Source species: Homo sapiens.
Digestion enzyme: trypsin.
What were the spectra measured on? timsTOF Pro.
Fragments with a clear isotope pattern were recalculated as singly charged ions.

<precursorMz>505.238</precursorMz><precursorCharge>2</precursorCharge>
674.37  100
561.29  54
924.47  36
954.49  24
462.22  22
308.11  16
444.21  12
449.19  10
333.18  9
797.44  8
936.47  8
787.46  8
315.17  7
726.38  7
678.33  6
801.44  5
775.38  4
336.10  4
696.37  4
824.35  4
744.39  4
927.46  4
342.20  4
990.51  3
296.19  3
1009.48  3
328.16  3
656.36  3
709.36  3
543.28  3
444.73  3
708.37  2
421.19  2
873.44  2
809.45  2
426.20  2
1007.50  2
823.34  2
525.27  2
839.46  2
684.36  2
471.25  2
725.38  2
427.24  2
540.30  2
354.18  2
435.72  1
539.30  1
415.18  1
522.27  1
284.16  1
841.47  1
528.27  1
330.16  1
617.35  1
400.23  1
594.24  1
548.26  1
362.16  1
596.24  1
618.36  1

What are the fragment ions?
333.18 -> y3 +EGK; 462.22 -> y4 +E; 561.29 -> y5 +V; 674.37 -> y6 +I; 787.46 -> y7 +I; 336.10 -> b2 +C[Cysteinyl]I; 449.19 -> b3 +I; 548.26 -> b4 +V; 315.17 -> y3-H2O; 444.21 -> y4-H2O; 543.28 -> y5-H2O; 656.36 -> y6-H2O; 308.11 -> a2; 421.19 -> a3; 1009.48 -> prec; 342.20 -> int. IVE; 471.25 -> int. IVEE

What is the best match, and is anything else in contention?
C[Cysteinyl]IIVEEGK, 0.90

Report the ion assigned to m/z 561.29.
The peak at m/z 561.29 is assigned to y5, which represents the last 5 residues (VEEGK), charge 1+.